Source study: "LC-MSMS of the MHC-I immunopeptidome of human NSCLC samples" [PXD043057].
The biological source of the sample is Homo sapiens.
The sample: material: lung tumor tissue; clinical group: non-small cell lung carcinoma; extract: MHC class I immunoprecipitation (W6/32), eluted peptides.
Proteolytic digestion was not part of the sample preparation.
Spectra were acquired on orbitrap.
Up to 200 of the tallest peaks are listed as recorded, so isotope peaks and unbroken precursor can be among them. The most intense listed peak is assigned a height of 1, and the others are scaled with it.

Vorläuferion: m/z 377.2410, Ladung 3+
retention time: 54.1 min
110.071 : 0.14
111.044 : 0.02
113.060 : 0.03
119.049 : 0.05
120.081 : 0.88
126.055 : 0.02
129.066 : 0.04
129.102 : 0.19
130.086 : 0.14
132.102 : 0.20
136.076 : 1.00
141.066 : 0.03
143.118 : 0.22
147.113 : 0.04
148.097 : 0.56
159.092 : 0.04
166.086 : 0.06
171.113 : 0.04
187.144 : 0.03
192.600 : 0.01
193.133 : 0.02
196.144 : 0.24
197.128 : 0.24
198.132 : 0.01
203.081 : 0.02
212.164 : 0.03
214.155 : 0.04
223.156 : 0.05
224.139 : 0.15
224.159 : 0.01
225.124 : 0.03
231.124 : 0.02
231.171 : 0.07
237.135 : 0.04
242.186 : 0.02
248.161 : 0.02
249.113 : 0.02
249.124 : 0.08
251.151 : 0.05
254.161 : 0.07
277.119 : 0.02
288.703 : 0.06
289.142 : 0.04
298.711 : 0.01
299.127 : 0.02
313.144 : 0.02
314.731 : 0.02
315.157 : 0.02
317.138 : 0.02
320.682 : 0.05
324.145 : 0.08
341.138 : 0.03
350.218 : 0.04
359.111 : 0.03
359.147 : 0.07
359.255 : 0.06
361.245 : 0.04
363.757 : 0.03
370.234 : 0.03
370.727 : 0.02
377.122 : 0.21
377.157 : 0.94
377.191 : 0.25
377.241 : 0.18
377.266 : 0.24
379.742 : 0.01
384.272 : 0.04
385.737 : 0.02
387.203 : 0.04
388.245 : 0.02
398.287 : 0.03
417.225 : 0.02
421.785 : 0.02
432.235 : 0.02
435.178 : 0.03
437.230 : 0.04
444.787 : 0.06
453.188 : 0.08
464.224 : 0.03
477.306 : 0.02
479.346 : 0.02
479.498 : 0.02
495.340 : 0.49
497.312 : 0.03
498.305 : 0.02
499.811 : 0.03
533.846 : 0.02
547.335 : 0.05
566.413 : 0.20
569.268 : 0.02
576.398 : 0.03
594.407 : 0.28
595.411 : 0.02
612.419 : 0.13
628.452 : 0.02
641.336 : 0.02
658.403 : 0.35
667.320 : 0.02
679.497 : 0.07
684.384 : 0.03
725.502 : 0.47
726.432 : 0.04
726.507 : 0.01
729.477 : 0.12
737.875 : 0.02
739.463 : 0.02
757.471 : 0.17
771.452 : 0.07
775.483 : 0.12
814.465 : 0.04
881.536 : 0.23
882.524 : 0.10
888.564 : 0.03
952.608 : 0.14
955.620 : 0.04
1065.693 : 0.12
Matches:
1. QLYPRLKVL [very strong]
Mods: none
Elemental formula: C54H92N14O12
Monoisotopic mass: 1128.7019 Da
Intensity explained: 32%
Protein match: Transmembrane protein 214 (TMEM214, Q6NUQ4)
Protein positions: 344-352
Peak identities:
- y1, 132.102
- immonium Y, 136.076
- a2, 214.155
- b2-H2O, 224.139
- b2-NH3, 225.124
- y2, 231.171
- y5++, 314.731
- b5-H2O++, 320.682
- precursor+++, 377.241
- b3-H2O, 387.203
- internal-RLK, 398.287
- internal-YPR, 417.225
- y7++, 444.787
- internal-PRLK, 495.340
- b8++, 499.811
- internal-PRLKV, 594.407
- internal-PRLKV M+1, 595.411
- y5, 628.452
- b5-NH3, 641.336
- y6, 725.502
- y6 M+1, 726.507
- b6, 771.452
- b7-H2O, 881.536
- b7-NH3, 882.524
- y7, 888.564